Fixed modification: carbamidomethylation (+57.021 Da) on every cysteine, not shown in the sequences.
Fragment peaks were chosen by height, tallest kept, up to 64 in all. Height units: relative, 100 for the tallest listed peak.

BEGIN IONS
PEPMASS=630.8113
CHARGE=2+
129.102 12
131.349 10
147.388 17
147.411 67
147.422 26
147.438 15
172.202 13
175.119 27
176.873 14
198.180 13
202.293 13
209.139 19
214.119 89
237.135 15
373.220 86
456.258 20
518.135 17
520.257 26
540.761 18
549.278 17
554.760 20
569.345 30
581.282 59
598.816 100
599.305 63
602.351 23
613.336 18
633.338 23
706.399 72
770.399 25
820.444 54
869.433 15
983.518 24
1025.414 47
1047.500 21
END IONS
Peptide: VNYNHLM(ox)PTR [confident, 99%]
PTMs: oxidation on M7 | Monoisotopic mass: 1259.6081 Da | Bonds covered: 7 of 9 | Observed mass: 1259.608 Da | Specificity: one end was not made by the enzyme
Peaks accounted for: 598.816 = parent-CH4SO 2+ | 214.119 = b2 | 373.220 = y3 | 706.399 = y6-CH4SO | 581.282 = y9 2+ | 820.444 = y7-CH4SO | 569.345 = y5-CH4SO | 175.119 = y1 | 520.257 = y4 | 770.399 = y6 | 633.338 = y5 | 1047.500 = y8 | 456.258 = y4-CH4SO | 549.278 = y9-CH4SO 2+

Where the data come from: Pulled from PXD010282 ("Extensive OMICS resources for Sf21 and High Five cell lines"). Species listed for the study: Spodoptera frugiperda and Trichoplusia ni. Recorded for this sample: strain: High Five; material: cells; extract: tryptic peptides, high pH reversed-phase prefractionated; method: MaxQuant Andromeda peak list, HCD FTMS. Protease used: trypsin. Fragment peaks have been charge-reduced to 1+ wherever their charge could be determined.